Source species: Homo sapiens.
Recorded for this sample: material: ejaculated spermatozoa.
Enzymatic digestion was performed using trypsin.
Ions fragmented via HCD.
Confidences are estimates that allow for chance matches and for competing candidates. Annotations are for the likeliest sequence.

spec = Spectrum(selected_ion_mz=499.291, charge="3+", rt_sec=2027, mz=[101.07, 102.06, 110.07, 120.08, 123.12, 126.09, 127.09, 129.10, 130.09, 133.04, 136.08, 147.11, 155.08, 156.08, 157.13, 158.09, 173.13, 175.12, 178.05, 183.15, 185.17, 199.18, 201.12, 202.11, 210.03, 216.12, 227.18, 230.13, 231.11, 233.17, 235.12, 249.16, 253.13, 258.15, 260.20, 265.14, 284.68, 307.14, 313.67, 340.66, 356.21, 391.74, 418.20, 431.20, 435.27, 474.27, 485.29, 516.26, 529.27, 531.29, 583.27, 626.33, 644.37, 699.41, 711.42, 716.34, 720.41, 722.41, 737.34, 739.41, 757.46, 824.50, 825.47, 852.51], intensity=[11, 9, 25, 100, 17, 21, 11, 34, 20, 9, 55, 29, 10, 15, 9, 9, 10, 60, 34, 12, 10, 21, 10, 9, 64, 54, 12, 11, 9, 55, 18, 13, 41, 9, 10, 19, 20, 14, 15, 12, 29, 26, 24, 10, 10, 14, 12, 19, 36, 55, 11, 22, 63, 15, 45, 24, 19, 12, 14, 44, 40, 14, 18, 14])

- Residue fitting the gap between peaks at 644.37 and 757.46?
  The spacing of 113.09 matches leucine or isoleucine (L/I), whose residue mass is 113.08.

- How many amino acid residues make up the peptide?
  It contains 12 residues.

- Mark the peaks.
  {"y1 +R": 175.12, "y3 +QD": 418.20, "y4 +L": 531.29, "y5 +I": 644.37, "y6 +I": 757.46, "b2 +[+42.0106]-SK": 258.15, "b4 +RD": 529.27, "b4++": 265.14, "b5 +P": 626.33, "b5++": 313.67, "b6 +I": 739.41, "y1-NH3": 158.09, "a1": 102.06, "a6": 711.42, "imm Q": 101.07}

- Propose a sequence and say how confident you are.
  [+42.0106]-SKRDPIIILQDR
Reliability: almost certain

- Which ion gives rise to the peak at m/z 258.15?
  Identity of m/z 258.15: b2 - the first 2 residues (SK), charge 1+.

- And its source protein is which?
  Pyruvate dehydrogenase E1 component subunit alpha, testis-specific form, mitochondrial (PDHA2, P29803), residues 310 to 321.